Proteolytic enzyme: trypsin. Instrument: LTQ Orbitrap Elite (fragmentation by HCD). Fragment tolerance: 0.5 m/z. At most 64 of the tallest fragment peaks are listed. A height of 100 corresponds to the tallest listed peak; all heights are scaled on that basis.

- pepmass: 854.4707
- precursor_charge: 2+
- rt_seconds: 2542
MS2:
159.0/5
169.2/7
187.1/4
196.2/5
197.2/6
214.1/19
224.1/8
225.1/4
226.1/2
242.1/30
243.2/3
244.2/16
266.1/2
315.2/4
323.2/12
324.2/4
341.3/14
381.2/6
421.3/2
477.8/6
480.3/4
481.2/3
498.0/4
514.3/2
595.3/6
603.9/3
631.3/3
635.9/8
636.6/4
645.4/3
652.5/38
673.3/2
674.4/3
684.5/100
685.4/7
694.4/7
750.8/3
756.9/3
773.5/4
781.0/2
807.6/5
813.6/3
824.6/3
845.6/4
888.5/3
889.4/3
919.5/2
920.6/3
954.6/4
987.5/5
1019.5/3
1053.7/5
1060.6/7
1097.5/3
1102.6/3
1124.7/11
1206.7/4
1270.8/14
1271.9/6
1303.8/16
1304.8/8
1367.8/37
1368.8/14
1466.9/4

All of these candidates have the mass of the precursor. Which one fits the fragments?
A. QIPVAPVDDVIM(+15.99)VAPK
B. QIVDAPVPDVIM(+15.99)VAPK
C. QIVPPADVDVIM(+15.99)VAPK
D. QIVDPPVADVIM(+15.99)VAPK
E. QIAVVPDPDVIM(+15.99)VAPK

C

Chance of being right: 99%
Explained peaks: 214.1 [a2]; 224.1 [b2-H2O]; 242.1 [b2]; 244.2 [y2]; 315.2 [y3]; 323.2 [b3-H2O]; 341.3 [b3]; 421.3 [b4-NH3]; 635.9 [y12(2+)]; 674.4 [y6]; 684.5 [y13(2+)]; 773.5 [y7]; 845.6 [parent-H2O(2+)]; 888.5 [y8]; 987.5 [y9]; 1102.6 [y10]; 1270.8 [y12]; 1271.9 [y12 M+1]; 1367.8 [y13]; 1368.8 [y13 M+1]; 1466.9 [y14]